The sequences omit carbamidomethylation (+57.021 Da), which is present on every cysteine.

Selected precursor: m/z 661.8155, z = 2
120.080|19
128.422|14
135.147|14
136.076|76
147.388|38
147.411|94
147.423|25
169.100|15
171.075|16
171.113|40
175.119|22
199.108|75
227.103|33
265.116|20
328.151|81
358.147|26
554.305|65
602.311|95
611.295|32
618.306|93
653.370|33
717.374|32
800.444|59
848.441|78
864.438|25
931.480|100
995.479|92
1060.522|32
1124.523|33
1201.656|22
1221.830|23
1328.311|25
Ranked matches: {"TPEMFVGPAAM[+15.9949]R": "95%"}
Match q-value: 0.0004
Fragment matches:
mz,ion
931.48,y9-64
618.31,y6
995.48,y9
328.15,b3
199.11,b2
554.31,y6-64
800.44,y8-64
171.11,a2
653.37,y7-64
1124.52,y10
1060.52,y10-64
611.30,y11^2
717.37,y7
864.44,y8
175.12,y1
120.08,Imm-F

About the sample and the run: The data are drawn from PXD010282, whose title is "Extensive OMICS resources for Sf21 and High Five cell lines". Organisms in this study: Spodoptera frugiperda and Trichoplusia ni. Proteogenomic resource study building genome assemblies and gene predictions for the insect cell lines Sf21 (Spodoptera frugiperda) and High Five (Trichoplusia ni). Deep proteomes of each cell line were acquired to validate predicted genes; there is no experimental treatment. Conditions of this sample: strain: High Five; material: cells; extract: tryptic peptides, high pH reversed-phase prefractionated; method: MaxQuant Andromeda peak list, HCD FTMS. enzyme=trypsin. Fragment peaks have been charge-reduced to 1+ wherever their charge could be determined.